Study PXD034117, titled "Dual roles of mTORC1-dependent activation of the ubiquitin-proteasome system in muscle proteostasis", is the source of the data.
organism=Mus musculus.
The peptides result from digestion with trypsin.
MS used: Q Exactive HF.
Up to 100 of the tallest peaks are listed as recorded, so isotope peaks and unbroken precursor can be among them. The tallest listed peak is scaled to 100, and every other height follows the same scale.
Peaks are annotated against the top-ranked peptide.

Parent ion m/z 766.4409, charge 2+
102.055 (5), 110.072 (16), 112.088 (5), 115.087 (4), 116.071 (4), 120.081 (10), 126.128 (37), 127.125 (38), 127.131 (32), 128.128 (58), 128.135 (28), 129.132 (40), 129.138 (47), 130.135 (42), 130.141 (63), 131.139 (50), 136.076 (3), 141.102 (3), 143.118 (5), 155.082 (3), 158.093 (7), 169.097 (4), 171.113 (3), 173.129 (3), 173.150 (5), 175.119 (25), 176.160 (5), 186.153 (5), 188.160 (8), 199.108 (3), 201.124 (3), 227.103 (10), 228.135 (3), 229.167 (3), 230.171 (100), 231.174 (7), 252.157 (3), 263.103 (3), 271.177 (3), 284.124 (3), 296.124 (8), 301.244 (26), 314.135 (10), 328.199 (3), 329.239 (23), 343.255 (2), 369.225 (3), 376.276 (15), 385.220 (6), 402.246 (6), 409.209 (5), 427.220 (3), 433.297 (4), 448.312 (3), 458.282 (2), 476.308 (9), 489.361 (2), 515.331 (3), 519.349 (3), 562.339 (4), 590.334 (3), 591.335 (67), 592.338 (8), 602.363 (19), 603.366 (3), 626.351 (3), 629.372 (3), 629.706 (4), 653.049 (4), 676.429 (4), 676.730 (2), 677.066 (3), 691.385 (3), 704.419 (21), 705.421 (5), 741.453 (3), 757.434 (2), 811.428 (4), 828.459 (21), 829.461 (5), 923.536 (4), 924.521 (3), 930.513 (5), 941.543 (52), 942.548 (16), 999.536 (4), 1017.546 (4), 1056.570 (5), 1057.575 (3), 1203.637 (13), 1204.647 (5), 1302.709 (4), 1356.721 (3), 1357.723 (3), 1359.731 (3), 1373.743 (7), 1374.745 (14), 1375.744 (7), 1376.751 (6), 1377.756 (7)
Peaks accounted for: 175.119 y1 +R, 402.246 y4 +GGI, 515.331 y5 +L, 602.363 y6 +S, 828.459 y8 +PE, 941.543 y9 +L, 1056.570 y10 +D, 1203.637 y11 +F, 329.239 b1 +[TMT6plex]-V, 476.308 b2 +F, 591.335 b3 +D, 704.419 b4 +L, 930.513 b6 +PE, 1017.546 b7 +S, 158.093 y1-NH3, 271.177 y2-NH3, 328.199 y3-NH3, 385.220 y4-NH3, 811.428 y8-NH3, 923.536 y9-H2O, 924.521 y9-NH3, 999.536 b7-H2O, 301.244 a1, 448.312 a2, 757.434 precursor-H2O++, 143.118 int(LG-CO), 171.113 int(LG), 173.129 int(SL-CO), 199.108 int(PE-CO), 201.124 int(SL), 227.103 int(PE), 228.135 int(LGG), 263.103 int(FD), 296.124 int(PES-H2O), 314.135 int(PES), 427.220 int(LPES), 102.055 Imm-E, 112.088 Imm-R-NH3, 120.081 Imm-F, 230.171 whole tag, 126.128 tag reporter, 127.125 tag reporter, 127.131 tag reporter, 128.128 tag reporter, 128.135 tag reporter, 129.132 tag reporter, 129.138 tag reporter, 130.135 tag reporter, 130.141 tag reporter, 131.139 tag reporter, 231.174 whole tag isotope, 592.338 b3 isotope, 603.366 y6 isotope, 705.421 b4 isotope, 829.461 y8 isotope, 942.548 y9 isotope, 1057.575 y10 isotope, 1204.647 y11 isotope
Proposed peptide: [TMT6plex]-VFDLPESLGGIR
How sure: 99%
Competing matches: none
Modified residues: a TMT 6/10/11-plex tag on the N-terminus
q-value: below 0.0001
Measured neutral mass: 1530.867 Da
Order not shown by the fragments: P5-E6, G9-I11